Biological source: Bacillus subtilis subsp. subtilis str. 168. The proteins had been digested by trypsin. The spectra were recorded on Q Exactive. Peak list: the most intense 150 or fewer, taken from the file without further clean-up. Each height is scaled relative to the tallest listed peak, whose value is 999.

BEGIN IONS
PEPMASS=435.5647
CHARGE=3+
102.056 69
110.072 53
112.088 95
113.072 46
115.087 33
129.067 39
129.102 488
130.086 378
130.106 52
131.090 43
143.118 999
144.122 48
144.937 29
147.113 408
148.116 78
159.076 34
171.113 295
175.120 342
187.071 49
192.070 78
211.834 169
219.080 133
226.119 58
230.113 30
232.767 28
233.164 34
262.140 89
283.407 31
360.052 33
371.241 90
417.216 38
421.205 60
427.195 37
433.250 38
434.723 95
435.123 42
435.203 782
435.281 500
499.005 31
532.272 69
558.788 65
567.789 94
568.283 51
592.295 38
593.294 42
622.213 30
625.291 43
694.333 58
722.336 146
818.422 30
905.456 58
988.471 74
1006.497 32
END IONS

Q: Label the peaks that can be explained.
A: 112.088 Imm-R-NH3; 129.067 int(AG); 129.102 y1-H2O; 130.086 y1-NH3; 130.106 y1-H2O 13C; 131.090 y1-NH3 13C; 143.118 a2; 144.122 a2 13C; 147.113 y1; 148.116 y1 13C; 159.076 int(GT); 171.113 b2; 230.113 int(AGT); 262.140 y2; 532.272 y10 2+; 558.788 y11-H2O 2+; 567.789 y11 2+; 818.422 y7; 905.456 y8; 1006.497 y9

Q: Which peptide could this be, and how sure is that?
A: AVAGTSTRPTTDK
Match confidence: very high, 99%

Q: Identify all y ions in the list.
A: y1, y2, y7, y8, y9, y10 and y11.

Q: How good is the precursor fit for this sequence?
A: Theoretical m/z = 435.5650, thus error = -0.7 ppm.

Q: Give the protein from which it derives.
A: Putative rRNA methyltransferase YlbH (ylbH, O34331), residues 15 to 27.